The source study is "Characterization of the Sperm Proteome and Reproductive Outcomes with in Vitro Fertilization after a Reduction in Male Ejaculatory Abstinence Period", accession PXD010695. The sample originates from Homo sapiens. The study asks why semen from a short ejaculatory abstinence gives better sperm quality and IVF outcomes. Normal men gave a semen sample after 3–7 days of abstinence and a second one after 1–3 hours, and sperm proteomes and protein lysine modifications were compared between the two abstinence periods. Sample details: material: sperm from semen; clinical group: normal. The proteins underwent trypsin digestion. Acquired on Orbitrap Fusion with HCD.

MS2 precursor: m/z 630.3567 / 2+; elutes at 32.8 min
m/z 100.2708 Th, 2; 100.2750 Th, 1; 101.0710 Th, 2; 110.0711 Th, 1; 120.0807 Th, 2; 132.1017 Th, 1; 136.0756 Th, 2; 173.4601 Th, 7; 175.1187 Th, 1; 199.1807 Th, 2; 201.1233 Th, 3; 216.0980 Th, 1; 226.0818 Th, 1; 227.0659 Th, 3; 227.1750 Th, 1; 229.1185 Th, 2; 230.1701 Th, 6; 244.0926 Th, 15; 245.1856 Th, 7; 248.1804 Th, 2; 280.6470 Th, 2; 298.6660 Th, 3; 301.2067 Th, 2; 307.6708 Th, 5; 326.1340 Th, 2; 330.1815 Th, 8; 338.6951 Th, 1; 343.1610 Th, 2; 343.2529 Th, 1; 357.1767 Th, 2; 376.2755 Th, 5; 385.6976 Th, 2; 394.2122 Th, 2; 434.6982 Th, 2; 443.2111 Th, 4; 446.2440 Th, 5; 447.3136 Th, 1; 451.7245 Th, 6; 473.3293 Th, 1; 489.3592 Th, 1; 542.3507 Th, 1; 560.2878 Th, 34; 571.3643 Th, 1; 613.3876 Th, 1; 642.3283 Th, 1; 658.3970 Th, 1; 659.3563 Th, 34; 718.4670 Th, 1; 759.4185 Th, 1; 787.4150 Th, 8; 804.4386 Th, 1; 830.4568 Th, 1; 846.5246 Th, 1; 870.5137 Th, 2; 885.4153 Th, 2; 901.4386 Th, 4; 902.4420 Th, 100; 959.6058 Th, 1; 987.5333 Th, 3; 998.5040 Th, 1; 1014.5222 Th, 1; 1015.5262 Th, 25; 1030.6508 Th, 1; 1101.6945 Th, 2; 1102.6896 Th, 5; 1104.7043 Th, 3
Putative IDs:
1. (tmt)-SENVQDLLL | 99%
Formula: C52[13C]4H95N12[15N]O19; Calculated mass: 1258.6972 Da; Backbone bonds with an ion: 7 of 8; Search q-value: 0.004; Observed mass: 1258.699 Da; Termini: one end was not made by the enzyme
Assignments: 101.0710 imm Q, 132.1017 y1, 201.1233 int DL-CO, 216.0980 int EN-CO, 226.0818 int EN-H2O, 227.1750 y2-H2O, 229.1185 int DL, 230.1701 intact tag, 244.0926 int EN, 245.1856 y2, 343.1610 int ENV, 357.1767 int QDL, 446.2440 b2, 560.2878 b3, 642.3283 b4-NH3, 659.3563 b4, 759.4185 a5, 787.4150 b5, 885.4153 b6-NH3, 902.4420 b6, 987.5333 a7, 998.5040 b7-NH3, 1015.5262 b7